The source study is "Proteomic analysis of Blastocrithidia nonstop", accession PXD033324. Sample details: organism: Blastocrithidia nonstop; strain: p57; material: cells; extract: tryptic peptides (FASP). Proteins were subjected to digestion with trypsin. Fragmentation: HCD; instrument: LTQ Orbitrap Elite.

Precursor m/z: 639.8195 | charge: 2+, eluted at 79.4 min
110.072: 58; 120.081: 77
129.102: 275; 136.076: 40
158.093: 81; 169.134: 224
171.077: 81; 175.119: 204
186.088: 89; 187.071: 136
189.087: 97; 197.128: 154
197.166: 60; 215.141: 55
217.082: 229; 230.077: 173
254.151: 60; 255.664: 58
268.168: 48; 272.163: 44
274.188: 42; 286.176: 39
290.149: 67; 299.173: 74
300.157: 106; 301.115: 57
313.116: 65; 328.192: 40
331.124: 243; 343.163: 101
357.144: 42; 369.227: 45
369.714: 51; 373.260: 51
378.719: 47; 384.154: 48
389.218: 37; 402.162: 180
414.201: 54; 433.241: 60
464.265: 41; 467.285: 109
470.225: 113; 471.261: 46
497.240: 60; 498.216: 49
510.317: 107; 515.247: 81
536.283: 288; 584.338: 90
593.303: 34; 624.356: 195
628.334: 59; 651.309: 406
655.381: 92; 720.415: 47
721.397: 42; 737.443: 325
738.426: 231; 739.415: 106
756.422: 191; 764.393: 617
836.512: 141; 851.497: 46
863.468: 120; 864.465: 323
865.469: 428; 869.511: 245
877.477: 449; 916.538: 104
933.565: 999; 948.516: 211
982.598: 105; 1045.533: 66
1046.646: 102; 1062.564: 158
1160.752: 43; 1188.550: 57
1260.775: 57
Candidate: TDNALLDFVDR
Confidence: high
Modifications: none | Chemical formula: C55H87N15O20 | Precursor mass error: -0.6 ppm | Share of listed intensity explained: 37% | Backbone bonds with an ion: 9 of 10 | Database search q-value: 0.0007 | Measured neutral mass: 1277.624 Da
Peak identities:
y1	175.119
y2	290.149
y3	389.218
y4	536.283
y5	651.309
y6	764.393
y7	877.477
y8	948.516
y9	1062.564
b2	217.082
b3	331.124
b4	402.162
b5	515.247
b6	628.334
y1-NH3	158.093
y9-NH3	1045.533
b3-H2O	313.116
b4-H2O	384.154
b5-H2O	497.240
b5-NH3	498.216
a2	189.087
internal NAL	299.173
internal DNA	301.115
internal DNAL	414.201
Imm-F	120.081